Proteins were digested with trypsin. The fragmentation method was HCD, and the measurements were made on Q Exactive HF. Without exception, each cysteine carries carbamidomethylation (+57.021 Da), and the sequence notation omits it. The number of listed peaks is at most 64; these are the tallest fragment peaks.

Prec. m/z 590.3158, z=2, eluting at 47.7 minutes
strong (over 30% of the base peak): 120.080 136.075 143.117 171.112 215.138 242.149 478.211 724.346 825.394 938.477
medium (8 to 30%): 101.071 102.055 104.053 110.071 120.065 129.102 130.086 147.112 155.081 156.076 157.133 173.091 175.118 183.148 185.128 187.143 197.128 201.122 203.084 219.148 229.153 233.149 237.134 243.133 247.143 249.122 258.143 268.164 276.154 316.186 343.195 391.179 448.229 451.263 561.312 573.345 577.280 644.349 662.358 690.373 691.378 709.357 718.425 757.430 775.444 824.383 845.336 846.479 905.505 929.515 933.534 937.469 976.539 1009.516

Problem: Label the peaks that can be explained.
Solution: 825.394: y7 | 171.112: b2 | 143.117: a2 | 242.149: b3 | 215.138: internal IT | 120.080: immonium F | 938.477: y8 | 724.346: y6 | 478.211: y4 | 157.133: internal LA-CO | 129.102: y1-H2O | 1009.516: y9 | 147.112: y1 | 577.280: y5 | 197.128: internal IT-H2O | 247.143: internal FV | 219.148: internal FV-CO | 276.154: y2 | 187.143: internal IT-CO | 258.143: y2-H2O | 249.122: internal TF | 130.086: y1-NH3 | 102.055: immonium E | 185.128: internal LA | 391.179: y3

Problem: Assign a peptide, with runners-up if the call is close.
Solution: {"GLAITFVSDEK": "high"}

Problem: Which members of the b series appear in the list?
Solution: b2 and b3.

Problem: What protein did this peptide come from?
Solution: RNA helicase (LOC116303995, A0A6P8IRB1, Actinia tenebrosa), residues 387 to 397.

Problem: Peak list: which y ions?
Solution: y1, y2, y3, y4, y5, y6, y7, y8 and y9.

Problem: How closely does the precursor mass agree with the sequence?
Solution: The error is -1.1 ppm relative to the theoretical m/z of 590.3164.